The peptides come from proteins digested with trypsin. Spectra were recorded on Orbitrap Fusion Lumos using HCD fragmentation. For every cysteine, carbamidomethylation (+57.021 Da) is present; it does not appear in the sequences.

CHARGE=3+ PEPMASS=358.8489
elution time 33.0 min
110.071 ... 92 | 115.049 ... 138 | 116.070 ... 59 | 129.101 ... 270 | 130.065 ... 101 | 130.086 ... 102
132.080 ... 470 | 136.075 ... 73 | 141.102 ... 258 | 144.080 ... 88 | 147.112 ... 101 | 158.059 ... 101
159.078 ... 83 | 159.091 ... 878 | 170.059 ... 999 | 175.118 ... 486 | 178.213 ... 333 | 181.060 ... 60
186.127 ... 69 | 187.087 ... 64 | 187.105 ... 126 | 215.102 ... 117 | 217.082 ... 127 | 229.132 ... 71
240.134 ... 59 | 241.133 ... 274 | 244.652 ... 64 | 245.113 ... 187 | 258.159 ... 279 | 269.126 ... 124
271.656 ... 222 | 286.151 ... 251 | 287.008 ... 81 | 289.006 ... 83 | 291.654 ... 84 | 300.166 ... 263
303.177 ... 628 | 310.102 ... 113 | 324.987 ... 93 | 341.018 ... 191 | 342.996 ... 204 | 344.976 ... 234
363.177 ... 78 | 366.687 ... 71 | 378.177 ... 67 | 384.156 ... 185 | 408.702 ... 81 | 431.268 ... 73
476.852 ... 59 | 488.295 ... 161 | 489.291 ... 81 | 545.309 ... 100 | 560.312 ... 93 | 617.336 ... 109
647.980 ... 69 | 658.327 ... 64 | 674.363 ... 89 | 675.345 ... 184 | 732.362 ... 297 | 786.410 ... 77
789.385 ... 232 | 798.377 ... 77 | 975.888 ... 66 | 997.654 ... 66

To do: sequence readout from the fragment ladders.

The precursor sits at m/z 358.8489 with charge 3+, so the neutral mass is 1073.525 Da.

Series: y; read from: C-terminus; start: water plus a proton (19.018):
y1 175.118: +156.100 = R
y2 303.177: +128.059 = Q
y? 545.309: +242.132 = tentatively E + L/I, or K + N, order unknown
y? 674.363: +129.054 = E
y? 789.385: +115.022 = D
From the end of the y ladder to the whole peptide (MH+): 285.15 = tentatively E + R, or V + W, order unknown

Partial sequence: {285.15}DE{242.132}QR.

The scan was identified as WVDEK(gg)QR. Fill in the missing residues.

- WV: calculated 285.148, observed 285.15
- K(gg): calculated 242.138, observed 242.132
Calculated mass 1073.525 Da; observed 1073.525 Da.

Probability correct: 99%
Explained peaks:
175.118,y1
303.177,y2
545.309,y3
674.363,y4
789.385,y5
286.151,b2
378.177,b5-17^2
258.159,a2
159.091,W immonium